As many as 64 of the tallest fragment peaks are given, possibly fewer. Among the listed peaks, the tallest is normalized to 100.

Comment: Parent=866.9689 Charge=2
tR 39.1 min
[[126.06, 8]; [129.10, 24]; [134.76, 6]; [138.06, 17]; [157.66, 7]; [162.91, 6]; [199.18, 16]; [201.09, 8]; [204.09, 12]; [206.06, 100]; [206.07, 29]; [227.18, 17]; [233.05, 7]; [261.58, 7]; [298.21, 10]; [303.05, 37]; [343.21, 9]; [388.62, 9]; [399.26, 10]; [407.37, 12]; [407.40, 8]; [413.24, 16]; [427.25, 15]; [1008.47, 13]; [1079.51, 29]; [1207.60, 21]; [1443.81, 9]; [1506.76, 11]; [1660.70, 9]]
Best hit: IIAEVKAQYEDIANR
Conf.: good
Calculated mass: 1731.9155 Da
Precursor error: +4.4 ppm
Bond coverage: 6 of 14
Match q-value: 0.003
Termini: one end was not made by the enzyme
Order not fixed by the main ion series: Q8-R15
Peak assignments: a2 = 199.18; b2 = 227.18; b3 = 298.21; a4 = 399.26; int IAEV = 413.24; b4 = 427.25; y8 = 1008.47; y9 = 1079.51; y10 = 1207.60; y13 = 1506.76

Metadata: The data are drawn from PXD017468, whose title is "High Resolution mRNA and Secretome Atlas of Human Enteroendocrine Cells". The biological source of the sample is Homo sapiens. Recorded for this sample: material: organoid conditioned medium; treatment: forskolin; dose: 10 µM; time: 24 h secretion after 5 days differentiation; extract: 10 kDa filtrate, endogenous peptides. The digestion used trypsin. Recorded with HCD fragmentation (instrument: Q Exactive HF).